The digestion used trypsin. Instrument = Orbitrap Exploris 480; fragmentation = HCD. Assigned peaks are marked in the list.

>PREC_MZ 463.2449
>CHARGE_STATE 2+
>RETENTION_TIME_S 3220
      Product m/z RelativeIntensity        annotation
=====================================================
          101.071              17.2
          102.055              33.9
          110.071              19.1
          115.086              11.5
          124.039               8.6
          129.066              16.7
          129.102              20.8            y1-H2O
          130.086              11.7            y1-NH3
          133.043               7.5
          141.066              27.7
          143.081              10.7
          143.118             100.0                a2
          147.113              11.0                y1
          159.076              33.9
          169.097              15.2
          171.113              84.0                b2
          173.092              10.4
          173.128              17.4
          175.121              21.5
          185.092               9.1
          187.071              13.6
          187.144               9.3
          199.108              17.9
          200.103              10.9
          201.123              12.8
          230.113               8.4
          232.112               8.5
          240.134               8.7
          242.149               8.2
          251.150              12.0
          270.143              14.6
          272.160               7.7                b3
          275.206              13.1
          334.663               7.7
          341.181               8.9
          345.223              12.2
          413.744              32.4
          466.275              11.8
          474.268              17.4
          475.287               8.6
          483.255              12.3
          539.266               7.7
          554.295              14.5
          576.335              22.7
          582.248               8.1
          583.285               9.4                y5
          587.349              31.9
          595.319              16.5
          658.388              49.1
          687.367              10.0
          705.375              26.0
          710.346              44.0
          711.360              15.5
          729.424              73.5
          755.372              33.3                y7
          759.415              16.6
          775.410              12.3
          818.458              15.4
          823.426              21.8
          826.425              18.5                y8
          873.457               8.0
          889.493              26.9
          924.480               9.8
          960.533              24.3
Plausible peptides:
1) VATATMGFK (confidence 99%)
Modifications: none
Monoisotopic mass: 924.4739 Da
Mass error: +1.5 ppm
Matched intensity: 24%
Bond coverage: 5 of 8
Precursor neutral mass: 924.475 Da